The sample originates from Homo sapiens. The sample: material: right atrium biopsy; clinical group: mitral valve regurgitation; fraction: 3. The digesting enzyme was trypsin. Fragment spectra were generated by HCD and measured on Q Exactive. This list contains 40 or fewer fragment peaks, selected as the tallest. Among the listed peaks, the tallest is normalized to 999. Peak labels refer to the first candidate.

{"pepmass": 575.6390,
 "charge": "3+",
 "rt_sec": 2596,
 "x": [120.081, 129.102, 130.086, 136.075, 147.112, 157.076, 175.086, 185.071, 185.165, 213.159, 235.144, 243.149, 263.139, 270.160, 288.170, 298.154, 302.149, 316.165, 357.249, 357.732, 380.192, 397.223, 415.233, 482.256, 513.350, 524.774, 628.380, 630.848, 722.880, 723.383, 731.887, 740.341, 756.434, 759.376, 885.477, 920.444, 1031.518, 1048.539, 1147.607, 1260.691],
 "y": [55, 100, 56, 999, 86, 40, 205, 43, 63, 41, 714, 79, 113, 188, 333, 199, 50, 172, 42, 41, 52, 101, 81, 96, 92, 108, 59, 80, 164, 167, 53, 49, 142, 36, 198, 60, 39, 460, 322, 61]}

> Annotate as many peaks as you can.
147.112 (y(1) +K), 357.249 (y(3) +PL), 513.350 (y(4) +R), 628.380 (y(5) +D), 756.434 (y(6) +Q), 885.477 (y(7) +E), 1048.539 (y(8) +Y), 524.774 (y(8)++), 1147.607 (y(9) +V), 1260.691 (y(10) +L), 630.848 (y(10)++), 731.887 (y(11)++ +W(+15.99)), 263.139 (b(2) +YV), 129.102 (y(1)-H2O), 130.086 (y(1)-NH3), 1031.518 (y(8)-NH3), 722.880 (y(11)-H2O++), 235.144 (a(2)), 185.165 (LV-CO internal), 213.159 (LV internal), 288.170 (W(+15.99)L-CO internal), 302.149 (VW(+15.99) internal), 316.165 (W(+15.99)L internal), 415.233 (VW(+15.99)L internal), 136.075 (Y immonium), 723.383 (y(11)-H2O++ 13C)

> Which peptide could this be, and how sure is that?
YVW(+15.99)LVYEQDRPLK
Conf.: 90%

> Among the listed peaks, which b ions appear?
b2.